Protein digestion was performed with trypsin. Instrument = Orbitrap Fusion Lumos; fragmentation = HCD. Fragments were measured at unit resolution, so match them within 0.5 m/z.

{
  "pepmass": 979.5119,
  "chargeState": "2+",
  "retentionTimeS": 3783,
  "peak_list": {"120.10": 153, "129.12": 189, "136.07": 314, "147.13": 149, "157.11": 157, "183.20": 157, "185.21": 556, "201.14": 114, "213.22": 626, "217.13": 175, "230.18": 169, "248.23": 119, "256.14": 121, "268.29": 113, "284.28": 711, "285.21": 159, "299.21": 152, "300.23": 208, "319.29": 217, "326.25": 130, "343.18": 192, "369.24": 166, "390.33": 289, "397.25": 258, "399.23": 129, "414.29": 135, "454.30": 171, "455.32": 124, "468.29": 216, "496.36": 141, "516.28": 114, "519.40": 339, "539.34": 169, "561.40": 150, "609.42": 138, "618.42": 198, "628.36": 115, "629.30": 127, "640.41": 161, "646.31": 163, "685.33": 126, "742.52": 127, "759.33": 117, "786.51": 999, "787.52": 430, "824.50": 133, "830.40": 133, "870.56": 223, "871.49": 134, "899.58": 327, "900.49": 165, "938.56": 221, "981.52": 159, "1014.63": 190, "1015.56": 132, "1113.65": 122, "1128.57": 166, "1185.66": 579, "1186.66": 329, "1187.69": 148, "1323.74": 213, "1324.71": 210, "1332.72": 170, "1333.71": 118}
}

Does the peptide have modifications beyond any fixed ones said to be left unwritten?
No, nothing to report.

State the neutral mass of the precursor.
1957.009 Da, from (m/z − 1.00728) × 2.

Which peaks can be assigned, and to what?
y1 (147.13), y2 (248.23), y3 (319.29), y4 (390.33), y5 (519.40), y6 (618.42), y8 (786.51), y9 (899.58), y10 (1014.63), y11 (1128.57), y12 (1185.66), y13 (1332.72), b2 (213.22), b3 (284.28), b4 (397.25), b8 (830.40), y1-18 (129.12), y2-18 (230.18), b6-17 (609.42), b13-17 (1323.74), a2 (185.21), immonium F (120.10), y8 isotope (787.52), y9 isotope (900.49), y10 isotope (1015.56), y12 isotope (1186.66), b13-17 isotope (1324.71), y13 isotope (1333.71)

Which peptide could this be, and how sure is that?
LVAIDNFGNDLPAVEAATK
Confidence in the match: 99%